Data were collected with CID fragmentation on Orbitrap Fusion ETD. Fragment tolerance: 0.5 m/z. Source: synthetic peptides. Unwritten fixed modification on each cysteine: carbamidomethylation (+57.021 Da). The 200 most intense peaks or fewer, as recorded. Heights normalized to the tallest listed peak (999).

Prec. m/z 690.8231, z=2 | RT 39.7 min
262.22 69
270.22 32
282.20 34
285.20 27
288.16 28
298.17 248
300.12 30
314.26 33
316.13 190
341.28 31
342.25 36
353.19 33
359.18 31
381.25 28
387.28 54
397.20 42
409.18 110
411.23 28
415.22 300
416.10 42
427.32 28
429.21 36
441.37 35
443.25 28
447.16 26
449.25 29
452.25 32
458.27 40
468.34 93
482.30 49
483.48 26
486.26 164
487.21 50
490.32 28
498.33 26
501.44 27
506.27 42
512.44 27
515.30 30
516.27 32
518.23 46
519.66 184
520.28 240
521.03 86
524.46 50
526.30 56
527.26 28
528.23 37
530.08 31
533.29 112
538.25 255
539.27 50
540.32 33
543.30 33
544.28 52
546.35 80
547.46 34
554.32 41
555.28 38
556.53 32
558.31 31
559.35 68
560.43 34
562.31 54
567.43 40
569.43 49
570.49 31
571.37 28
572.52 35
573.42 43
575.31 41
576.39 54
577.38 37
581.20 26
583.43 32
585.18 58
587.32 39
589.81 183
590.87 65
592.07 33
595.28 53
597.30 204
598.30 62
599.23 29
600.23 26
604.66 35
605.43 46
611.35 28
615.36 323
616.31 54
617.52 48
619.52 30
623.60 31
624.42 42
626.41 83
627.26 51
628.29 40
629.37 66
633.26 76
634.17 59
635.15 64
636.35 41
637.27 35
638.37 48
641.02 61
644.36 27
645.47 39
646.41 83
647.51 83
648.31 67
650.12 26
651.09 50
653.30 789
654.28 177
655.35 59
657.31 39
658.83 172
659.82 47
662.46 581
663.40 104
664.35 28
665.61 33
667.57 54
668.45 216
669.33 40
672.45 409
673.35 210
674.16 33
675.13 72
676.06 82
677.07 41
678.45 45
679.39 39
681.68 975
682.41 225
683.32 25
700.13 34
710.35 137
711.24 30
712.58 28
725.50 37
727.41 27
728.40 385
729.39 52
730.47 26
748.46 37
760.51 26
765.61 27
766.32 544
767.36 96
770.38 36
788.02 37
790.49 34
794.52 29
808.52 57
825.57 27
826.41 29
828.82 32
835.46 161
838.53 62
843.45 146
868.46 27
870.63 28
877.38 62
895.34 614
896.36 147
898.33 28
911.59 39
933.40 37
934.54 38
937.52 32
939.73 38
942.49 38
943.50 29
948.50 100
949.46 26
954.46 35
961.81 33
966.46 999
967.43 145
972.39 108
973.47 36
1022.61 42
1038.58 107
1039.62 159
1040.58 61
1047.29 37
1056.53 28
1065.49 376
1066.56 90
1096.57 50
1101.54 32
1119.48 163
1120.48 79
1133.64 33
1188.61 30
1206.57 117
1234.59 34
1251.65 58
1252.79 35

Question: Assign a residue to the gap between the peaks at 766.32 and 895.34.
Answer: Spacing 129.02 -> glutamate (E), residue mass 129.04.

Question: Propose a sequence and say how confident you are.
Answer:
  DSIVAELDREM[Oxidation]S: firm

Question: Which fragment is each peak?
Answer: 538.25 = y4; 653.30 = y5; 766.32 = y6; 895.34 = y7; 966.46 = y8; 1065.49 = y9; 533.29 = y9^2+; 589.81 = y10^2+; 316.13 = b3; 415.22 = b4; 486.26 = b5; 615.36 = b6; 728.40 = b7; 843.45 = b8; 520.28 = y4-18; 877.38 = y7-18; 298.17 = b3-18; 397.20 = b4-18; 468.34 = b5-18; 597.30 = b6-18; 710.35 = b7-18; 288.16 = a3; 387.28 = a4; 458.27 = a5; 681.68 = precursor-18^2+; 416.10 = b4 isotope; 487.21 = b5 isotope; 539.27 = y4 isotope; 598.30 = b6-18 isotope; 616.31 = b6 isotope; 654.28 = y5 isotope; 711.24 = b7-18 isotope; 729.39 = b7 isotope; 767.36 = y6 isotope; 896.36 = y7 isotope; 967.43 = y8 isotope; 1066.56 = y9 isotope

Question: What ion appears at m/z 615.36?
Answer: That peak, m/z 615.36, is b6: the first 6 residues (DSIVAE), charge 1+.

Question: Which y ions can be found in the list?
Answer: y4, y5, y6, y7, y8, y9 and y10.

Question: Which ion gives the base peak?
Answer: m/z 966.46 represents y8, namely the last 8 residues (AELDREMS), charge 1+.